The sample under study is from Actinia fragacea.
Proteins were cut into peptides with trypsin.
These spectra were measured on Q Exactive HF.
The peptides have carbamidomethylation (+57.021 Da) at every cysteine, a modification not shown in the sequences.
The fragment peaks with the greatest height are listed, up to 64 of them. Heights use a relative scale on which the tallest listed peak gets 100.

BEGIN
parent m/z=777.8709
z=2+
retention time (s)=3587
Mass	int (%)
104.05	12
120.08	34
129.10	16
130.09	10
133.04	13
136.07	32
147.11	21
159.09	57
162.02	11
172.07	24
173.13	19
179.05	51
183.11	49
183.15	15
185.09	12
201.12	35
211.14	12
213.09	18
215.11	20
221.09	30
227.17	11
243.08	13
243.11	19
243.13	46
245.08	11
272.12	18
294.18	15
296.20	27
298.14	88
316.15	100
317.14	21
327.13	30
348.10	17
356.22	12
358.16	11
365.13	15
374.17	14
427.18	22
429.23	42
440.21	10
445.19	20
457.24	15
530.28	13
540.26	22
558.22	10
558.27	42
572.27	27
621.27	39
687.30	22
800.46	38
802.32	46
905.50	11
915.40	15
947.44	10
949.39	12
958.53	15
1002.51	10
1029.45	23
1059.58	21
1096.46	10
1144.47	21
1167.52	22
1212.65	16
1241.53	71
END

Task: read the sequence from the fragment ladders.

At charge 2+, a precursor m/z of 777.8709 gives a neutral mass of 1553.727 Da.

y ions read from the C-terminal end; the starting point is water plus a proton (19.018):
y1 147.11: +128.09 = K
y2 294.18: +147.07 = F
y3 457.24: +163.06 = Y
y4 572.27: +115.03 = D
y5 687.30: +115.03 = D
y6 802.32: +115.02 = perhaps D
y7 915.40: +113.08 = L/I
y8 1029.45: +114.05 = N
y9 1144.47: +115.02 = D
y10 1241.53: +97.06 = P
Step from the last y ion to MH+: 313.20 = an unread stretch

Partial sequence: <gap 313.20>PDNL<gap 115.02>DDYFK. L = Leu or Ile.

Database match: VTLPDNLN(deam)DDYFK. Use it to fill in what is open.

VTL weighs 313.200, for the gap of 313.20.
N(deam) weighs 115.027, for the gap of 115.02.
Its calculated mass is 1553.725 Da, and the precursor gives 1553.727.

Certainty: 0.99
Peak labels: Imm-F at 120.08; y1-18 at 129.10; y1-17 at 130.09; Imm-Y at 136.07; y1 at 147.11; a2 at 173.13; b2-18 at 183.11; b2 at 201.12; y2 at 294.18; b3-18 at 296.20; internal PDN at 327.13; y3-17 at 440.21; y3 at 457.24; y4 at 572.27; y10(2+) at 621.27; y5 at 687.30; y6 at 802.32; y7 at 915.40; y8 at 1029.45; y9 at 1144.47; y10 at 1241.53